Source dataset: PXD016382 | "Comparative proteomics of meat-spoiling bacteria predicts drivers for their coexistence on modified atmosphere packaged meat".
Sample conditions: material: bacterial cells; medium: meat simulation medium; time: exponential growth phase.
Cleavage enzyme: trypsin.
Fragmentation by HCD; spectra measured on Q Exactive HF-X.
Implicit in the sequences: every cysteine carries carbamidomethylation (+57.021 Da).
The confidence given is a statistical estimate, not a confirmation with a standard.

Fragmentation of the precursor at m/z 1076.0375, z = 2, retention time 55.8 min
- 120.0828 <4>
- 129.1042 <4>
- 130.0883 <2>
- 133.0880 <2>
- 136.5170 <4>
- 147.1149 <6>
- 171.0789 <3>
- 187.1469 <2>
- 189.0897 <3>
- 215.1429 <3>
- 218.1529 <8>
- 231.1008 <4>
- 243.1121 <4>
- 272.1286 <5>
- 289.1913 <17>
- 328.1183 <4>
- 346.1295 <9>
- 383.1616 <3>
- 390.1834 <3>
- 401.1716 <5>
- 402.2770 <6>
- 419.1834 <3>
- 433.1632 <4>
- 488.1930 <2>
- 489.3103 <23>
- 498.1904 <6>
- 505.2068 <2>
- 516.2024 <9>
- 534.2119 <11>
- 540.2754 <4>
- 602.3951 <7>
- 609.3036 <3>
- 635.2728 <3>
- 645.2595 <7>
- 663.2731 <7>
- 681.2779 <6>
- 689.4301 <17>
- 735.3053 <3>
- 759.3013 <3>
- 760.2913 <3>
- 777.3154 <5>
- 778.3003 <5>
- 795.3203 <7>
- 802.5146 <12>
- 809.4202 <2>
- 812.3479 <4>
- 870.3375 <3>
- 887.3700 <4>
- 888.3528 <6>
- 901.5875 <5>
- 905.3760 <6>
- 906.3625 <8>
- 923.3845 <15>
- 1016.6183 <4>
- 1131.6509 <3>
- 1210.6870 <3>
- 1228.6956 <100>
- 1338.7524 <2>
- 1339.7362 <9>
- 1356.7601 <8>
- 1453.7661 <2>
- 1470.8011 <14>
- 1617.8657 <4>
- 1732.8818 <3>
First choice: TSTEDFNQPDDVLSLSIAAK
Confidence in the match: confident, 99%
Also possible: none in contention
Chemical formula: C92H147N23O36; Matched intensity: 85%; Bonds covered: 17 of 19; Measured neutral mass: 2150.060 Da; Stretches of unproven order: T1-S2, T3-E4
Identified fragments: 120.0828 (imm F); 129.1042 (y1-18); 130.0883 (y1-17); 147.1149 (y1); 171.0789 (b2-18); 189.0897 (b2); 218.1529 (y2); 231.1008 (int TE); 243.1121 (int NQ); 272.1286 (b3-18); 289.1913 (y3); 328.1183 (int PDD); 346.1295 (int TED); 390.1834 (int FNQ); 401.1716 (b4-18); 402.2770 (y4); 419.1834 (b4); 433.1632 (int STED); 489.3103 (y5); 516.2024 (b5-18); 534.2119 (b5); 540.2754 (int PDDVL); 602.3951 (y6); 663.2731 (b6-18); 681.2779 (b6); 689.4301 (y7); 777.3154 (b7-18); 778.3003 (b7-17); 795.3203 (b7); 802.5146 (y8); 901.5875 (y9); 905.3760 (b8-18); 906.3625 (b8-17); 923.3845 (b8); 1016.6183 (y10); 1131.6509 (y11); 1210.6870 (y12-18); 1228.6956 (y12); 1338.7524 (y13-18); 1339.7362 (y13-17); 1356.7601 (y13); 1453.7661 (y14-17); 1470.8011 (y14); 1617.8657 (y15)